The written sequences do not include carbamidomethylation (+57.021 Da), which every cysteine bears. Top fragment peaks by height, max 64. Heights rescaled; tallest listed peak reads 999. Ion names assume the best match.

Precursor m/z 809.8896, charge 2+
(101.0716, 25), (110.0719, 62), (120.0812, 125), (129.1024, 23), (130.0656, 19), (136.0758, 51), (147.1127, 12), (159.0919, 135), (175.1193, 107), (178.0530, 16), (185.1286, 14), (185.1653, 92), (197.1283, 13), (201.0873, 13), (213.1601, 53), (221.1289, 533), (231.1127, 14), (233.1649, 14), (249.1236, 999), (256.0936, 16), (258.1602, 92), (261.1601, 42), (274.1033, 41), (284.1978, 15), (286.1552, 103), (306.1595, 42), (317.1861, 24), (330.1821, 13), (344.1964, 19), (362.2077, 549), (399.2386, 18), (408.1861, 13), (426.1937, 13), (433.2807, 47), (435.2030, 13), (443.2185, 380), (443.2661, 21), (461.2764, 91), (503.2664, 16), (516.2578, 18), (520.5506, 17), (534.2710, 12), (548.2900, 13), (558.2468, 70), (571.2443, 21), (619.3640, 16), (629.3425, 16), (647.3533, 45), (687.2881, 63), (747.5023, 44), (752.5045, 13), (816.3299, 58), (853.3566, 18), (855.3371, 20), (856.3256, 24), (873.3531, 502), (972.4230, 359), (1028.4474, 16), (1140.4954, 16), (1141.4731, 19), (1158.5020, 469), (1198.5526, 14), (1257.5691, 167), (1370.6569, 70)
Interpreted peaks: 175.1193 [y1] | 306.1595 [y2] | 443.2185 [y3] | 558.2468 [y4] | 687.2881 [y5] | 816.3299 [y6] | 873.3531 [y7] | 972.4230 [y8] | 1158.5020 [y9] | 1257.5691 [y10] | 1370.6569 [y11] | 249.1236 [b2] | 362.2077 [b3] | 461.2764 [b4] | 647.3533 [b5] | 426.1937 [y3-NH3] | 855.3371 [y7-H2O] | 856.3256 [y7-NH3] | 1140.4954 [y9-H2O] | 1141.4731 [y9-NH3] | 571.2443 [y9-NH3²⁺] | 231.1127 [b2-H2O] | 344.1964 [b3-H2O] | 443.2661 [b4-H2O] | 629.3425 [b5-H2O] | 221.1289 [a2] | 433.2807 [a4] | 619.3640 [a5] | 185.1653 [int LV-CO] | 213.1601 [int LV] | 233.1649 [int FL-CO] | 258.1602 [int VW-CO] | 261.1601 [int FL] | 286.1552 [int VW] | 399.2386 [int LVW] | 110.0719 [imm(H)] | 120.0812 [imm(F)] | 159.0919 [imm(W)]
Call: TFLVWVGEEDHMR
Probability: 0.99
Mods: none; Molecular formula: C73H107N19O21S; Matched intensity: 92%; Observed mass: 1617.765 Da; Stretches of unproven order: T1-F2

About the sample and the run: Taxonomy: Macrostomum lignano. Sample conditions: strain: DV1; material: tail tissue; extract: deglycosylated. The digesting enzyme was trypsin. How were the spectra acquired? On Q Exactive, using HCD.